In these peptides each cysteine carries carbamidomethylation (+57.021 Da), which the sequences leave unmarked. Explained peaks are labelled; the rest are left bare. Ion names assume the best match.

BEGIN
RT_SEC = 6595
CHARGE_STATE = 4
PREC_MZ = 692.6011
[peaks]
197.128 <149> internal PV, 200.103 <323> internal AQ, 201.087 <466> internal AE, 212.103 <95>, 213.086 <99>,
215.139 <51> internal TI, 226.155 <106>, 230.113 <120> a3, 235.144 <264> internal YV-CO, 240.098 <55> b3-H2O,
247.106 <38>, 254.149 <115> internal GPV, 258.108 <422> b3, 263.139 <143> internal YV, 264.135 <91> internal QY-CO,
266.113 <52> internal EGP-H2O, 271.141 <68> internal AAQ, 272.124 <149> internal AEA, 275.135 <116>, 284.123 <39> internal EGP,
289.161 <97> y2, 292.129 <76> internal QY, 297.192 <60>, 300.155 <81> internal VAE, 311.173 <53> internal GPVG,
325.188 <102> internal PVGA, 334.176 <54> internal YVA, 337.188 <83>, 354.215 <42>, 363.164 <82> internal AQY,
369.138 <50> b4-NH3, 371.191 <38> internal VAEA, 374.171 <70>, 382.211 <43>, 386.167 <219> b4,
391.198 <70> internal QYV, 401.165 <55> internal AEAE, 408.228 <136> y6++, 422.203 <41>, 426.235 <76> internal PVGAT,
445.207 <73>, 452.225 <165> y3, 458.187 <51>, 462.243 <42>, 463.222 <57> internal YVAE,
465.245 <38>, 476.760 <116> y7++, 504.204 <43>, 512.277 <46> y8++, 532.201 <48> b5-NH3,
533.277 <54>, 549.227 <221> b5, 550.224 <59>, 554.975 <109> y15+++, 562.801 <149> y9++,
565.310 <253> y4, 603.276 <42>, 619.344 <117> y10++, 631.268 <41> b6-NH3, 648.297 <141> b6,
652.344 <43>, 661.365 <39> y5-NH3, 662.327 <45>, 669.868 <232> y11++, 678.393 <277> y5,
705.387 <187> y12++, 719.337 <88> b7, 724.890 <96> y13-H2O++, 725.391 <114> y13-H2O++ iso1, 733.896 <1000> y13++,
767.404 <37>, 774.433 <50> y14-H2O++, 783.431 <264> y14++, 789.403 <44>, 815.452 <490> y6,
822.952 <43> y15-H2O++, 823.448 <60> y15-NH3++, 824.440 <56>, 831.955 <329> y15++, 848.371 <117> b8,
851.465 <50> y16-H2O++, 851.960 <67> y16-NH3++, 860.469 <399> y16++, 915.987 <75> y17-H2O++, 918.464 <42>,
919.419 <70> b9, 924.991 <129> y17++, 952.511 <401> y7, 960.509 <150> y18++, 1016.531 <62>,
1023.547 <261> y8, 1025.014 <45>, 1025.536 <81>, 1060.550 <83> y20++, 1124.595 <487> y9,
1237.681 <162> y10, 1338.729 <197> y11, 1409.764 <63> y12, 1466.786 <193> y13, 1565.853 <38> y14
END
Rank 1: DAAQYVAEAEGPVGATITAHHLLYNR - very strong
Calculated monoisotopic mass: 2766.3725 Da
Error: +1.0 ppm
Matched intensity: 87%
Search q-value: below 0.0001
Precursor neutral mass: 2766.375 Da

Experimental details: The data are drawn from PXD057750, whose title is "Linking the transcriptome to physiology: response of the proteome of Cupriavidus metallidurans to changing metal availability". This sample is of Cupriavidus metallidurans CH34 origin. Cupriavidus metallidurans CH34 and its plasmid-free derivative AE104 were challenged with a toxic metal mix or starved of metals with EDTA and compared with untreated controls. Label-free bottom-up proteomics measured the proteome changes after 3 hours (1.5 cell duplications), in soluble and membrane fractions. Experimental condition: medium: Tris-buffered mineral salt medium with sodium gluconate. The digestion used trypsin. The instrument was Orbitrap Exploris 480, and the fragmentation method was HCD.